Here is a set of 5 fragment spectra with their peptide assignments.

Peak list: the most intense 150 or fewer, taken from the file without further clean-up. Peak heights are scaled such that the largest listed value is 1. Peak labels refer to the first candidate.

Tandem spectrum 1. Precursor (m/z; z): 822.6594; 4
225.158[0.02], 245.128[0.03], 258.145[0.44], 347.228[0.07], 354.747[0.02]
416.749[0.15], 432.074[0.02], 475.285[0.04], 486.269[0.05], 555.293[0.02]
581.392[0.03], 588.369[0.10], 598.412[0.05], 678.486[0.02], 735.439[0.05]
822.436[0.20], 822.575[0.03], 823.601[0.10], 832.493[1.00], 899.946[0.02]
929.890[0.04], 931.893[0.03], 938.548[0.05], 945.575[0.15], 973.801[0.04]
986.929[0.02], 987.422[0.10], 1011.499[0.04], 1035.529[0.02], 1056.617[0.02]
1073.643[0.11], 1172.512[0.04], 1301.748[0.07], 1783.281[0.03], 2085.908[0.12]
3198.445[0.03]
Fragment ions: y3 = 347.23 | y4 = 475.29 | y5 = 588.37 | y6 = 735.44 | y7 = 832.49 | y7++ = 416.75 | y8 = 945.58 | y9 = 1073.64 | y11 = 1301.75 | y17++ = 1035.53 | b3 = 258.15 | y9-NH3 = 1056.62 | internal PF = 245.13 | internal QLPF = 486.27
Peptide call: SGIIDFDDFAHSRDHC[Carbamidomethyl]LEVQLPFLQSIK
Confidence: 90%
PTMs: carbamidomethylation on C16 | Bond coverage: 10 of 27 | Measured neutral mass: 3286.608 Da | Order not fixed by the main ion series: S1-I3, I4-H11, S12-L17, E18-V19, S26-K28

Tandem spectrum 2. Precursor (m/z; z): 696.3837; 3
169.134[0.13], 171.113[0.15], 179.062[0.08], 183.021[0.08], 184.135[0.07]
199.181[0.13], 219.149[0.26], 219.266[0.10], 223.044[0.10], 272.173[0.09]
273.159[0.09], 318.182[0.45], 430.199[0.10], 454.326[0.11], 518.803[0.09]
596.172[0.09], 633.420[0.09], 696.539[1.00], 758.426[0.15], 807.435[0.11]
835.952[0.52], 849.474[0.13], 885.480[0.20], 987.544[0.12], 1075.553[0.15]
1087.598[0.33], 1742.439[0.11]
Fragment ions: y6 = 758.43 | y9 = 1087.60 | y14++ = 807.44 | y15++ = 835.95 | y16++ = 885.48 | b2 = 171.11 | b3 = 318.18
Peptide call: GIFVGPVSDKTLDELLEVR
Confidence: 90%
PTMs: none | Bond coverage: 6 of 18 | Measured neutral mass: 2086.129 Da | Order not fixed by the main ion series: G1-I2, P6-K10, T11-D13, E14-R19

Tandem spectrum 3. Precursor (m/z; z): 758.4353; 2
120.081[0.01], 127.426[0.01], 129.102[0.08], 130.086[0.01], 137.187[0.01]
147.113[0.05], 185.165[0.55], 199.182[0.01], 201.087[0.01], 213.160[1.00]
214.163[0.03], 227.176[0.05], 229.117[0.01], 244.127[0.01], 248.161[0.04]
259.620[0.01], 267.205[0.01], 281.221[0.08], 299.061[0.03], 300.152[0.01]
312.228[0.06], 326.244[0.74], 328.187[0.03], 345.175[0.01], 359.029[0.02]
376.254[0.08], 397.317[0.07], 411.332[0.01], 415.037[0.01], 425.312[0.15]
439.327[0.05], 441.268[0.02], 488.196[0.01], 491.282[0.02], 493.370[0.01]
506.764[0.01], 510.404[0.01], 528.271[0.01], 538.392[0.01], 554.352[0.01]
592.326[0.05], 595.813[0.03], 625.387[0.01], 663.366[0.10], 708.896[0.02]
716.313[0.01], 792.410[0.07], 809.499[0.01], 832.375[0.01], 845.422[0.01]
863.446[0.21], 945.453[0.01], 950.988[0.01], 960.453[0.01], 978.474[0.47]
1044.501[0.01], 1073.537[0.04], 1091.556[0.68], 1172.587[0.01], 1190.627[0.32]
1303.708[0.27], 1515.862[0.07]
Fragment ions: y1 = 147.11 | y2 = 248.16 | y3 = 376.25 | y4 = 491.28 | y5 = 592.33 | y6 = 663.37 | y7 = 792.41 | y8 = 863.45 | y9 = 978.47 | y10 = 1091.56 | y11 = 1190.63 | y11++ = 595.81 | y12 = 1303.71 | y13++ = 708.90 | b2 = 213.16 | b3 = 326.24 | b4 = 425.31 | b5 = 538.39 | y1-H2O = 129.10 | y1-NH3 = 130.09 | y10-H2O = 1073.54 | a2 = 185.17 | a4 = 397.32 | a5 = 510.40 | p = 1515.86 | internal LL-CO = 199.18 | internal AE = 201.09 | internal LL = 227.18 | internal LD = 229.12 | internal DK = 244.13 | internal LDA = 300.15 | internal VLD = 328.19 | internal TDK = 345.18 | internal LLVL = 439.33 | internal LVLD = 441.27 | b2 isotope = 214.16
Peptide call: VLLVLDAEATDKTK
Confidence: 99%
PTMs: none | Bond coverage: 13 of 13 | Measured neutral mass: 1514.856 Da | Order not fixed by the main ion series: none

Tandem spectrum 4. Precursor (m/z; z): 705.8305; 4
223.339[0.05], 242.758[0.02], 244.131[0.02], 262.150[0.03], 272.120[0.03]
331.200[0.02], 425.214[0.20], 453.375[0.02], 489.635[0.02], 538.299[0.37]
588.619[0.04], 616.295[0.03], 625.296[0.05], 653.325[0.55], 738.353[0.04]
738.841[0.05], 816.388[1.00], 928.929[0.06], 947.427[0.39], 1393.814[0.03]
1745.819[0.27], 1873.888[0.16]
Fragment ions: y2 = 262.15 | y3 = 425.21 | y4 = 538.30 | y5 = 653.33 | y6 = 816.39 | y7 = 947.43 | b3 = 272.12 | b12++ = 625.30 | b14++ = 738.35 | b17 = 1745.82 | b18 = 1873.89 | b12-H2O++ = 616.30 | b18-NH3++ = 928.93 | a3 = 244.13
Peptide call: DGVGEGKTRPDHPEVGNQMYDLYSR
Confidence: 90%
PTMs: none | Bond coverage: 10 of 24 | Measured neutral mass: 2819.293 Da | Order not fixed by the main ion series: D1-V3, G4-H12, P13-E14, V15-N17, S24-R25

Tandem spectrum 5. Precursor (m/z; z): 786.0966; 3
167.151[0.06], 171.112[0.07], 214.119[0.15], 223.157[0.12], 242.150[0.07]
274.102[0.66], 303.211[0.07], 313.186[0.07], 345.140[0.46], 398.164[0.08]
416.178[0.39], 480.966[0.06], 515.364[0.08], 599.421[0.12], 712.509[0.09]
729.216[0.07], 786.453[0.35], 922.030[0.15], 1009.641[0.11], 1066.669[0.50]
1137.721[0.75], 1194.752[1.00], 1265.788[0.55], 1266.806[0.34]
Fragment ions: y2 = 303.21 | y4 = 515.36 | y10 = 1137.72 | y11 = 1194.75 | y12 = 1265.79 | b3 = 274.10 | b4 = 345.14 | b5 = 416.18 | b5-H2O = 398.16 | internal AV = 171.11 | internal AAA = 214.12 | internal AAV = 242.15 | internal AAAV = 313.19
Peptide call: SDAAAVGMGMSIAGPEAIIVLVRK
Confidence: 90%
PTMs: none | Bond coverage: 8 of 23 | Measured neutral mass: 2355.268 Da | Order not fixed by the main ion series: S1-A3, V6-I12, P15-V20, L21-V22, R23-K24

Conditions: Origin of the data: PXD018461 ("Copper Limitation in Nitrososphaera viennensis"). The sample was taken from Nitrososphaera viennensis EN76. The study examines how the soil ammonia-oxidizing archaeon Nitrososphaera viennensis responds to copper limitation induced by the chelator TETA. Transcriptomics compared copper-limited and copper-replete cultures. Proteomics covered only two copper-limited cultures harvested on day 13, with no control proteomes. The sample was digested using trypsin. Acquisition was done on Q Exactive Plus. These are deconvoluted peaks, so an ion of higher charge, the precursor included, can appear at its 1+ m/z.